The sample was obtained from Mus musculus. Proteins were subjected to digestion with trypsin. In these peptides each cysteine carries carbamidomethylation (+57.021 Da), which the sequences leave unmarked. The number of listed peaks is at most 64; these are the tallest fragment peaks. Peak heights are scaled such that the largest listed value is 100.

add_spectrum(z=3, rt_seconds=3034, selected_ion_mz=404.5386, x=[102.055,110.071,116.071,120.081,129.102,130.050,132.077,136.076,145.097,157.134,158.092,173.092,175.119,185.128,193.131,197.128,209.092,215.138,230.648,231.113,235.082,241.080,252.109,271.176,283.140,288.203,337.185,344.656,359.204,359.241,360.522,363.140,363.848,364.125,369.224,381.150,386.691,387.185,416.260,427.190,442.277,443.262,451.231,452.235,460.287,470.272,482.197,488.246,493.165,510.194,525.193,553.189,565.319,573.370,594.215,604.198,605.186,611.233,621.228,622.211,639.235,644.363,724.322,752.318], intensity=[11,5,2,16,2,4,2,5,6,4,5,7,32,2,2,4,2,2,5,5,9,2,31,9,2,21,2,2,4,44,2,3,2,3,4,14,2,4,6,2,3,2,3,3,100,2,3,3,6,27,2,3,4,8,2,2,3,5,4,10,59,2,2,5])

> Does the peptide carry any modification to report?
No reportable modification.

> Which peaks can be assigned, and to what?
175.119: y1 +R, 288.203: y2 +L, 359.241: y3 +A, 460.287: y4 +T, 230.648: y4++, 573.370: y5 +I, 252.109: b2 +NH, 381.150: b3 +E, 510.194: b4 +E, 639.235: b5 +E, 752.318: b6 +I, 427.190: b7++ +T, 158.092: y1-NH3, 271.176: y2-NH3, 442.277: y4-H2O, 443.262: y4-NH3, 235.082: b2-NH3, 363.140: b3-H2O, 364.125: b3-NH3, 493.165: b4-NH3, 621.228: b5-H2O, 622.211: b5-NH3, 482.197: a4, 724.322: a6, 145.097: internal-TA-CO, 157.134: internal-AL-CO, 173.092: internal-TA, 185.128: internal-AL, 197.128: internal-IT-H2O, 215.138: internal-IT, 525.193: internal-HEEE, 102.055: Imm-E, 110.071: Imm-H

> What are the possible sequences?
NHEEEITALR
Confidence: 0.99

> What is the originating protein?
Keratin, type I cytoskeletal 19 (Krt19, P19001), residues 220 to 229.

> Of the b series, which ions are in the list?
b2, b3, b4, b5, b6 and b7.